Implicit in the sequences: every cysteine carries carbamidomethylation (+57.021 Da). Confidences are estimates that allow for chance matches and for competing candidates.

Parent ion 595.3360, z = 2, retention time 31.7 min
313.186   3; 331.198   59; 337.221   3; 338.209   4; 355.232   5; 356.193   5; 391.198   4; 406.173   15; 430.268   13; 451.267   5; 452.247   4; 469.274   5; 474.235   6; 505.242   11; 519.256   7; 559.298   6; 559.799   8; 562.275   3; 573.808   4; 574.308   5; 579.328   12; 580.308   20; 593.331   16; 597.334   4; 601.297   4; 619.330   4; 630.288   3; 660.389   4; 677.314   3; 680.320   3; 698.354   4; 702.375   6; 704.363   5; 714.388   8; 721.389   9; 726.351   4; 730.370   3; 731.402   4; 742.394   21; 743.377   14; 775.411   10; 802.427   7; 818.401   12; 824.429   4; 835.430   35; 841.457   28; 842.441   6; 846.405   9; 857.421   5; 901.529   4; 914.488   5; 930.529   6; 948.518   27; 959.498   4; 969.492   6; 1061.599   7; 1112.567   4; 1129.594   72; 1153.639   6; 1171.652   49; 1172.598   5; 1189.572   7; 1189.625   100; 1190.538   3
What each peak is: 313.186 (y3-H2O); 331.198 (y3); 337.221 (b3-H2O); 338.209 (b3-NH3); 355.232 (b3); 356.193 (internal-INQ); 391.198 (internal-QYV); 406.173 (internal-NQY); 430.268 (y4); 451.267 (b4-H2O); 452.247 (b4-NH3); 469.274 (b4); 505.242 (internal-NQYV); 519.256 (internal-INQY); 579.328 (b5-H2O); 580.308 (b5-NH3); 593.331 (y5); 597.334 (b5); 704.363 (y6-NH3); 721.389 (y6); 742.394 (b6-H2O); 743.377 (b6-NH3); 818.401 (y7-NH3); 835.430 (y7); 841.457 (b7-H2O); 842.441 (b7-NH3); 948.518 (y8); 1061.599 (y9)
Matches:
1. QLINQYVPSK - almost certain
Modifications: none; Calculated mass: 1188.6503 Da; Precursor error: +6.0 ppm; Cleavages seen: 7 of 9; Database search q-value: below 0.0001; Precursor neutral mass: 1188.657 Da

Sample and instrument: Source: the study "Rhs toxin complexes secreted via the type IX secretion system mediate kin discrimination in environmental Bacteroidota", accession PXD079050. The sample was taken from Chryseobacterium nematophagum. Conditions of this sample: material: culture supernatant (secreted proteins); time: overnight culture; extract: TCA precipitation. The protease here was trypsin. The measurements were made on timsTOF HT.